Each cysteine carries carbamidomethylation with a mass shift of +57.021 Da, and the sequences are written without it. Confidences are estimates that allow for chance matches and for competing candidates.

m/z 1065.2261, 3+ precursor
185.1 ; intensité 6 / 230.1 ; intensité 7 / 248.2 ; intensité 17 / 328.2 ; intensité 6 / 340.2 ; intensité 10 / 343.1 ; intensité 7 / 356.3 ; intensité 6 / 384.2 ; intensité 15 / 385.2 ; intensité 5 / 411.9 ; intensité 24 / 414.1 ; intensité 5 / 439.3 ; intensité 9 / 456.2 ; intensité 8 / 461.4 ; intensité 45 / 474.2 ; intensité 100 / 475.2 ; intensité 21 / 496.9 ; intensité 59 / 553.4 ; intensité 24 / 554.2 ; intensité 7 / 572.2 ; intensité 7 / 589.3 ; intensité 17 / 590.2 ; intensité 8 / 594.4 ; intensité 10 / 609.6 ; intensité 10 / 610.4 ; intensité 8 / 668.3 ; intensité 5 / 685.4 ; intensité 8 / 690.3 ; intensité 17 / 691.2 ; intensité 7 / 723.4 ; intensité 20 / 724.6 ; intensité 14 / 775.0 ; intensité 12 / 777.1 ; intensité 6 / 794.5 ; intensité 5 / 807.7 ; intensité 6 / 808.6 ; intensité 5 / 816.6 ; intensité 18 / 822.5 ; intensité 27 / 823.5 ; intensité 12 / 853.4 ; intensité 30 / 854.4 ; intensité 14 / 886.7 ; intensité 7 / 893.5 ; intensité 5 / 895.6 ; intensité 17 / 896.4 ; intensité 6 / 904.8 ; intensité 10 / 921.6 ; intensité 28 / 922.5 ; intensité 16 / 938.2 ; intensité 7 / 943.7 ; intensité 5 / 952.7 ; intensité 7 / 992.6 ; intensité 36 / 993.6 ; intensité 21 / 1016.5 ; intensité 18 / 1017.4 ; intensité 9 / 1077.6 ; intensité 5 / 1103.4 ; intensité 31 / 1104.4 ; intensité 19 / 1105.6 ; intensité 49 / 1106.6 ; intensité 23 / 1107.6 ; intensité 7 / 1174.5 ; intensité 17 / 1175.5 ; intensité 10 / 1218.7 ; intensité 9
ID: RNIPIEVVALINDTTGTLVASYYTDPETK
ID confidence: 0.99
Error: +0.3 ppm
Share of listed intensity explained: 84%
Cleavages seen: 18 of 28
Protein match: Hexokinase-2 (HXK2, P04807)
Position in protein: 199-227
Protein's organism: Saccharomyces cerevisiae
Observed mass: 3192.656 Da
Order taken from the database: R1-I3, P4-I5, N12-T14, T15-T17, L18-V19, P26-E27, T28-K29
Assignments:
230.1: y2-18
248.2: y2
356.3: a3
384.2: b3
385.2: b3 isotope
411.9: b7^2+
456.2: y4-18
461.4: b8^2+
474.2: y4
475.2: y4 isotope
496.9: b9^2+
553.4: b10^2+
572.2: y5-17
589.3: y5
590.2: y5 isotope
594.4: b5
690.3: y6
691.2: y6 isotope
723.4: b6
775.0: b14^2+
794.5: a7
816.6: b15-18^2+
822.5: b7
853.4: y7
854.4: y7 isotope
893.5: a8
895.6: b17-18^2+
904.8: b17^2+
921.6: b8
922.5: b8 isotope
992.6: b9
993.6: b9 isotope
1016.5: y8
1017.4: y8 isotope
1077.6: a10
1103.4: y9
1104.4: y9 isotope
1105.6: b10
1106.6: b10 isotope
1174.5: y10
1175.5: y10 isotope
1218.7: b11

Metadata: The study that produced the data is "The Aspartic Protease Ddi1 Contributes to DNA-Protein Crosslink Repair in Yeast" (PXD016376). Organism(s): Saccharomyces cerevisiae. Protease for the digest: trypsin. The instrument was Orbitrap Fusion, and the fragmentation method was HCD. MS2 resolution: low (0.5 m/z tolerance).